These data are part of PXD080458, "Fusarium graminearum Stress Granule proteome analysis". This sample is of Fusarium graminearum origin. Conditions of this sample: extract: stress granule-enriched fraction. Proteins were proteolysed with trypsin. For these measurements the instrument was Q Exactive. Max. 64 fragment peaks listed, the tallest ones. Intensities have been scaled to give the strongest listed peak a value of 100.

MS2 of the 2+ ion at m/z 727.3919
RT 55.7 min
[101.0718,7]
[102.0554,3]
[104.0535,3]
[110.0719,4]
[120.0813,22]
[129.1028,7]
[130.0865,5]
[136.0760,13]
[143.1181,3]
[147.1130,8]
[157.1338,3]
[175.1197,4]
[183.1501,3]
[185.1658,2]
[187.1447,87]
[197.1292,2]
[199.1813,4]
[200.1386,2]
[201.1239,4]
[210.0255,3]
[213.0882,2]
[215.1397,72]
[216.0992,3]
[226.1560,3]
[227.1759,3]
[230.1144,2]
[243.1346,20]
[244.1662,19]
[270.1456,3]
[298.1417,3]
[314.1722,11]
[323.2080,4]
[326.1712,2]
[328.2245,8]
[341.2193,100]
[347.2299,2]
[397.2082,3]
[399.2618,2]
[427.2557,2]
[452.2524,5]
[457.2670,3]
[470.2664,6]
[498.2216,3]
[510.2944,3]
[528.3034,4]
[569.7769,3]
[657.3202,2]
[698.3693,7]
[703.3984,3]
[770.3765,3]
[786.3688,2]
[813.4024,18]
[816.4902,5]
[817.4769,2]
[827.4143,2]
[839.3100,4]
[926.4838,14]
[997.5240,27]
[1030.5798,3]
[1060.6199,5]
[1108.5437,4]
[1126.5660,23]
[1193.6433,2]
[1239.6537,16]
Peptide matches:
  TLLEAIDS[Formyl]IEPPK, probability 0.90
PTMs: formylation on S8 | Elemental formula: C65H108N14O23 | Calculated mass: 1452.7712 Da | Matched intensity: 77% | Bond coverage: 10 of 12 | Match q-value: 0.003 | Neutral mass: 1452.769 Da | Residues whose order the peaks leave open: T1-L2, S8-I9
Fragment annotation: {"102.0554": "E immonium", "129.1028": "y1-H2O", "130.0865": "y1-NH3", "147.1130": "y1", "187.1447": "a2", "197.1292": "b2-H2O", "199.1813": "int(LL-CO)", "215.1397": "b2", "226.1560": "y2-H2O", "227.1759": "int(LL)", "243.1346": "int(LE)", "244.1662": "y2", "314.1722": "int(LEA)", "323.2080": "y3-H2O", "328.2245": "b3", "341.2193": "y3", "427.2557": "int(LLEA)", "452.2524": "y4-H2O", "457.2670": "b4", "470.2664": "y4", "510.2944": "b5-H2O", "528.3034": "b5", "698.3693": "y6", "813.4024": "y7", "926.4838": "y8", "997.5240": "y9", "1126.5660": "y10", "1239.6537": "y11"}